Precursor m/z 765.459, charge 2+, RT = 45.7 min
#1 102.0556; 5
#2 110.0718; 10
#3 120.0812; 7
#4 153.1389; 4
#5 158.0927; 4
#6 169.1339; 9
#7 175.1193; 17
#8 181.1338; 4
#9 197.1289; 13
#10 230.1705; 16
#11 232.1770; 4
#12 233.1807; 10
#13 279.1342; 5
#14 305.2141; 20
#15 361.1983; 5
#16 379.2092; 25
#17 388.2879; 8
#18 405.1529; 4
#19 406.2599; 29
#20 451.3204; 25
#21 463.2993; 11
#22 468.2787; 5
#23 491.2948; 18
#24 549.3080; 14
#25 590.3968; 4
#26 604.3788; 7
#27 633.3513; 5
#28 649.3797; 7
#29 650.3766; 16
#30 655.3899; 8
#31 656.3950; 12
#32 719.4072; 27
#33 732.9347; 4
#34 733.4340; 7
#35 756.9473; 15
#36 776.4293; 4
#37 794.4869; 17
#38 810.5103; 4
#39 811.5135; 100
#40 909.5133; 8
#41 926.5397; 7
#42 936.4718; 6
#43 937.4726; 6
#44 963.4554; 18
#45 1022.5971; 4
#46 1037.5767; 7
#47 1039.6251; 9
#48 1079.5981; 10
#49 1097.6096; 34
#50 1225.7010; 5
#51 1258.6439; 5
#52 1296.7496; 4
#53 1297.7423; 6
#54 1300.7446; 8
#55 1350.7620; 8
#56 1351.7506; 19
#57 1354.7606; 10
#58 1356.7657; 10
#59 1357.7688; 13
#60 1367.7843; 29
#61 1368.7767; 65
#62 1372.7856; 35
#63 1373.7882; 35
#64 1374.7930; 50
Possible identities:
1. [+304.2071]-WLDGFRK[+304.2071] | very strong
PTMs: a TMTpro tag on the N-terminus and a TMTpro tag on K7; Molecular formula: C60[13C]14H114N14[15N]4O16; Monoisotopic mass: 1528.9011 Da; Share of listed intensity explained: 35%; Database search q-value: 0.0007; Residues the ladder does not order: F5-R6
Annotated peaks: y4 811.5135; y4++ 406.2599; b3 719.4072; y1 451.3204; cleaved tag 305.2141; b1 491.2948; y4-NH3 794.4869; precursor-NH3++ 756.9473; a1 463.2993; b6 1079.5981; y6 1039.6251; y5-NH3 909.5133; F immonium 120.0812; b2 604.3788; y5 926.5397; int. GFR 361.1983; y6-NH3 1022.5971; b4 776.4293; y2-NH3 590.3968

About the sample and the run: Derived from Mus musculus. Sample conditions: run type: fraction series; material: liver; fraction: 15. Digestion: trypsin. The fragmentation method was HCD, and the measurements were made on Orbitrap Exploris 480.